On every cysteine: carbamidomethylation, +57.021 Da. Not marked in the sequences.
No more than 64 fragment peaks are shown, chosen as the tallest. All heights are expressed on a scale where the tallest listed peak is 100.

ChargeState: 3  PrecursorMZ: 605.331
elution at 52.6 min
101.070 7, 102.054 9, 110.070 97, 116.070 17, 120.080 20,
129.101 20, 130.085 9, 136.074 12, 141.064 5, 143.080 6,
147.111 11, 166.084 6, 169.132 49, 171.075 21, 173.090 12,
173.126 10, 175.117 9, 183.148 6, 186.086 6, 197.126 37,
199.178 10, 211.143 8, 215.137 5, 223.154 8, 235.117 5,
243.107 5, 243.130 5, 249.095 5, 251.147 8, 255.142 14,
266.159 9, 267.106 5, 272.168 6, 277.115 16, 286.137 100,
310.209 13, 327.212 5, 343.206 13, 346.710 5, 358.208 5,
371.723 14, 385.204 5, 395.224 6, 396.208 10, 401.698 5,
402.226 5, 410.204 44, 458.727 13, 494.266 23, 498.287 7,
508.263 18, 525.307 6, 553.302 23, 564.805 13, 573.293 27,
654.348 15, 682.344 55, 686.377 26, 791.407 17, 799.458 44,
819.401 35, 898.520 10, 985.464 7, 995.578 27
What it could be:
1. RVAPEEHPVLLTEAPR: near certain
PTMs: none
Molecular formula: C80H132N24O24
Calculated monoisotopic mass: 1812.9846 Da
Share of listed intensity explained: 63%
Neutral mass: 1812.971 Da
Cleavage: one end was not made by the enzyme
Stretches of unproven order: R1-A3, P4-E5, T12-E13
Peak assignments: Imm-E at 102.054; Imm-H at 110.070; b2-NH3^2+ at 120.080; internal PV-CO at 169.132; y1 at 175.117; internal PV at 197.126; internal LT at 215.137; internal HP at 235.117; internal EH-H2O at 249.095; y2-NH3 at 255.142; internal EH at 267.106; y2 at 272.168; internal PVL at 310.209; b3 at 327.212; y3 at 343.206; b7^2+ at 410.204; b8^2+ at 458.727; y9^2+ at 498.287; b9^2+ at 508.263; a5 at 525.307; b5 at 553.302; b10^2+ at 564.805; y5 at 573.293; a6 at 654.348; b6 at 682.344; y6 at 686.377; a7 at 791.407; y7 at 799.458; b7 at 819.401; y8 at 898.520; y9 at 995.578

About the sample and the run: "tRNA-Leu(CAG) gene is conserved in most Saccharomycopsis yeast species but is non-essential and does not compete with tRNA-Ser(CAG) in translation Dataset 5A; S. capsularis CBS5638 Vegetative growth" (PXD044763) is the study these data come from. Derived from Saccharomycopsis capsularis. The digesting enzyme was trypsin. Spectra were recorded on Q Exactive using HCD fragmentation.